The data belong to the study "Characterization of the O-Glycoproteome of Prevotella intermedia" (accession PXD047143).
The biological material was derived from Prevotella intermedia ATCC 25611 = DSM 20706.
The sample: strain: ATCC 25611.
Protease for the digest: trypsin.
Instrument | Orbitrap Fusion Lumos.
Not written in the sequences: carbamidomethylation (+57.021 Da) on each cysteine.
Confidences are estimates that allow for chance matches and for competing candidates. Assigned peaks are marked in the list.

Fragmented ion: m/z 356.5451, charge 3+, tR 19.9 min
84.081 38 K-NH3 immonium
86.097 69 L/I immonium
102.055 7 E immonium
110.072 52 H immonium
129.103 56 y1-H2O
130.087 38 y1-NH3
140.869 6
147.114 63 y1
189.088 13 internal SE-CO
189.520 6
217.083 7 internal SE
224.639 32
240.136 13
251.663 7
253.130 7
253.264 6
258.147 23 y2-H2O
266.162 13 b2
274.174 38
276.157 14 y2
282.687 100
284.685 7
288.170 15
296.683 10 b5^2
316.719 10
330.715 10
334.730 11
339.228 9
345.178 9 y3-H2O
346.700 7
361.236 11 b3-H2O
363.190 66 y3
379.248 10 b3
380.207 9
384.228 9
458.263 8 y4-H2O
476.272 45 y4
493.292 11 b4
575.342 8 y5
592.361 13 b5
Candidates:
- HKINVISEK (very high, 99%)
Error: -0.0 ppm; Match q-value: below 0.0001; Observed mass: 1066.613 Da; Order not shown by the fragments: H1-K2